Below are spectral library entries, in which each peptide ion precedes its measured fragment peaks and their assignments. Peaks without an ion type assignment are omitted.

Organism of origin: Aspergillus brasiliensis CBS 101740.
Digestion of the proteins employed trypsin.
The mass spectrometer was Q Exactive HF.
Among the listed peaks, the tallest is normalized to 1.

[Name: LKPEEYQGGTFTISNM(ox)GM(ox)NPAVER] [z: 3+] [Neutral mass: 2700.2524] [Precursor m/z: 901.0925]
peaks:
242.186;0.247 = b2
304.161;0.599 = y2
356.145;0.269 = internal PEE
403.230;0.336 = y3
571.319;1.000 = y5
685.359;0.528 = y6
825.417;0.441 = y8-CH4SO
832.398;0.191 = y7
889.428;0.703 = y8
1036.441;0.305 = y9
1086.500;0.382 = b10-NH3
1103.523;0.213 = b10
1150.505;0.225 = y10
1173.521;0.691 = y21-NH3(2+)
1220.515;0.236 = y11-NH3
1237.523;0.555 = y11
1333.645;0.263 = b12-H2O
1350.612;0.167 = y12
1351.641;0.299 = b12
1464.719;0.185 = b13
Chance of being right: 99%

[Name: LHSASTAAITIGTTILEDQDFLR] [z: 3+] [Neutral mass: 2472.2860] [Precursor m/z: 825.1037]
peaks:
175.119;0.284 = y1
215.138;0.186 = internal IT
251.151;0.205 = b2
435.271;0.211 = y3
468.248;0.355 = b10-H2O(2+)
524.790;0.174 = b11-H2O(2+)
678.359;0.219 = y5
739.373;0.671 = b8
793.389;0.373 = y6
852.450;0.409 = b9
922.415;0.551 = y7
935.490;0.415 = b10-H2O
953.493;0.149 = b10
1035.510;1.000 = y8
1148.585;0.280 = y9
1249.631;0.260 = y10
1350.681;0.144 = y11
1351.686;0.147 = y11 M+1
1407.700;0.310 = y12
1503.765;0.134 = y13-NH3
Chance of being right: 99%